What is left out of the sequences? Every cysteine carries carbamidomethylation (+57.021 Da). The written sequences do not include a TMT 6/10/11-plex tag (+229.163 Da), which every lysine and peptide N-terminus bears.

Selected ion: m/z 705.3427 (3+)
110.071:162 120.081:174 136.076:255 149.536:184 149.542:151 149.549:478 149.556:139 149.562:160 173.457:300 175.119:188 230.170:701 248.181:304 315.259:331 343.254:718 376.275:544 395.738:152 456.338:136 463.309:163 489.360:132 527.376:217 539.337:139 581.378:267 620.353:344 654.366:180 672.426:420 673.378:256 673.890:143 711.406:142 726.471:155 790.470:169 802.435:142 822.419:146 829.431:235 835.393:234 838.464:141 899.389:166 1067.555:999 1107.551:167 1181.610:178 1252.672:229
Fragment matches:
175.119: y1 +R
899.389: y7
343.254: b1 +L
456.338: b2 +L
527.376: b3 +A
802.435: b5 +CD
835.393: y7-CH4SO
315.259: a1
120.081: immonium F
230.170: cleaved tag
Proposed sequence: LLACDGNEIDTM[Oxidation]FVDR
Match confidence: probable
Elemental formula: C86[13C]4H145N22[15N]O31S2
Theoretical neutral mass: 2113.0023 Da
Intensity explained: 29%
Protein's organism: Homo sapiens
Neutral mass: 2113.006 Da
Stretches of unproven order: C4-D5, G6-I9, D10-D15

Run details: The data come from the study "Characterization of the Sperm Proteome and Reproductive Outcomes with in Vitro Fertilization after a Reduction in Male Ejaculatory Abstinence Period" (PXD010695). The sample was prepared from Homo sapiens. Recorded for this sample: material: sperm from semen; clinical group: normal. Cleaved with trypsin. Instrument: Orbitrap Fusion (fragmentation by HCD).